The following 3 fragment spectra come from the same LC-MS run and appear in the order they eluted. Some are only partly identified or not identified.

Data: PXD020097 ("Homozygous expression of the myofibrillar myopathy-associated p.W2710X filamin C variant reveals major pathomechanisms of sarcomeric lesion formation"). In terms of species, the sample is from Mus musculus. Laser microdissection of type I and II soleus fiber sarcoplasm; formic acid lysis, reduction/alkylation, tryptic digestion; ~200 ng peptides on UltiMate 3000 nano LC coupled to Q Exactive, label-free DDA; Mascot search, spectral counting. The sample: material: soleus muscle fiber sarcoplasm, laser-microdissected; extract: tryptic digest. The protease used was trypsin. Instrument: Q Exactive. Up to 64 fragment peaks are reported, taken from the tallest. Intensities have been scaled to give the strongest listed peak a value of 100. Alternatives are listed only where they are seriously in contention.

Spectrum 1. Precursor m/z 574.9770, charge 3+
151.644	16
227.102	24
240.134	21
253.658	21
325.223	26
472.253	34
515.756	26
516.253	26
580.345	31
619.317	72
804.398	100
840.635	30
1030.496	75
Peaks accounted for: y4 472.253, y5 +F 619.317, y7 +GQ 804.398, y9 +PE 1030.496, y9++ 515.756, b6 580.345, internal PE 227.102, internal PAA 240.134, y9++ M+1 516.253
Matches:
1. ILNPAAIPEGQFID[Dehydrated]SR [0.30]
2. ILNPAAIPEGQFIDS[Dehydrated]R [0.10]
The peaks do not settle the modification site.

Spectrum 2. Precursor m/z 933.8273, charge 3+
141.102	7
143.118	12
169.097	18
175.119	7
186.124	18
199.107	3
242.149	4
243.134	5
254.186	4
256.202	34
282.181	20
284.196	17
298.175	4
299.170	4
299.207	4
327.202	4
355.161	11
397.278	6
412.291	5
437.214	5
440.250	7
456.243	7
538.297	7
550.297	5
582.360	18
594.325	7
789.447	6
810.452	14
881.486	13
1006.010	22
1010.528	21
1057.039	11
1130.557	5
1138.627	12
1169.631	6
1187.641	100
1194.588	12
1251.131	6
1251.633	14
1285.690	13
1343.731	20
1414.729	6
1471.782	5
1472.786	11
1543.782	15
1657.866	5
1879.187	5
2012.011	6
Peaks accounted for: y1 +R 175.119, y3 +FD 437.214, y4 +L 550.297, y6 +FL 810.452, y7 +A 881.486, y8 +E 1010.528, y9 +K 1138.627, y10 +F 1285.690, y11 +E 1414.729, y12 +E 1543.782, y16++ 1006.010, y19++ +EFT 1194.588, y20++ +I 1251.131, b2 +[Carbamidomethyl]-IK 299.207, b3 +I 412.291, b6 +EFT 789.447, b2-NH3 282.181, b2-H2O++ 141.102, a1 143.118, internal PEQ 355.161, y20++ M+1 1251.633
Matches:
1. [Carbamidomethyl]-IKIEFTPEQIEEFKEAFLLFDR [0.65]
2. IK[Carbamidomethyl]IEFTPEQIEEFKEAFLLFDR [0.10]
The peaks do not settle the modification site.

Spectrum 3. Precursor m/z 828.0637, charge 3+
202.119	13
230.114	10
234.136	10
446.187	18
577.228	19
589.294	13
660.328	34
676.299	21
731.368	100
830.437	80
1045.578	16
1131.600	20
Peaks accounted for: y5 589.294, y6 +A 660.328, y7 +A 731.368, y8 +V 830.437, y11 +STI 1131.600, b2 +[Carbamidomethyl]-TA 230.114, b4 +SE 446.187, b5 +M 577.228, b6 +V 676.299, a2 202.119
Matches:
1. [Carbamidomethyl]-TASEMVLADDNFSTIVAAVEEGR [0.40]